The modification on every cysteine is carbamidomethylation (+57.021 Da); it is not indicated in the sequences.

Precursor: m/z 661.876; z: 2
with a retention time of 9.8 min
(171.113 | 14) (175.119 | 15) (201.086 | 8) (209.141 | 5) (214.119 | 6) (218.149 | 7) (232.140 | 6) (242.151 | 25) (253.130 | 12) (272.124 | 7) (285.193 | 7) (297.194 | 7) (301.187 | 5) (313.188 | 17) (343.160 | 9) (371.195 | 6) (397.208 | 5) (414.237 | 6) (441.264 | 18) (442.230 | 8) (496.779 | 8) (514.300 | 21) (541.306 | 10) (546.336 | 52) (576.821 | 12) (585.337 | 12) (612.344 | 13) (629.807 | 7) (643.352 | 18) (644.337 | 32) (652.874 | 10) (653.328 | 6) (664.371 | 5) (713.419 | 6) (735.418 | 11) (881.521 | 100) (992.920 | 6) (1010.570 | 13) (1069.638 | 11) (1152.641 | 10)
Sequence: VAAAQ[Deamidated]PAKAPQAAK, 99%
Elemental formula: C58H99N17O18
Calculated mass: 1321.7354 Da
Intensity explained: 61%
Bonds covered: 8 of 13
Precursor neutral mass: 1321.737 Da
Fragment assignments: 881.521 -> y9; 242.151 -> b3; 514.300 -> y5; 441.264 -> y9++; 313.188 -> b4; 171.113 -> b2; 612.344 -> y13++; 1010.570 -> y10; 585.337 -> y6; 576.821 -> y12++; 541.306 -> y11++; 652.874 -> prec-H2O++; 1152.641 -> y12; 343.160 -> int. AAAQ[Deamidated]; 442.230 -> b5; 201.086 -> int. AQ[Deamidated]; 218.149 -> y2; 285.193 -> a4; 272.124 -> int. AAQ[Deamidated]; 297.194 -> int. PAK; 214.119 -> int. AAA; 414.237 -> a5

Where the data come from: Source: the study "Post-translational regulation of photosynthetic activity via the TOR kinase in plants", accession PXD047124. Species sampled: Nicotiana benthamiana. Sample conditions: material: leaf; treatment: vehicle (DMSO). The digest was prepared with trypsin. The peptide ions were fragmented by HCD; the mass spectrometer was Q Exactive.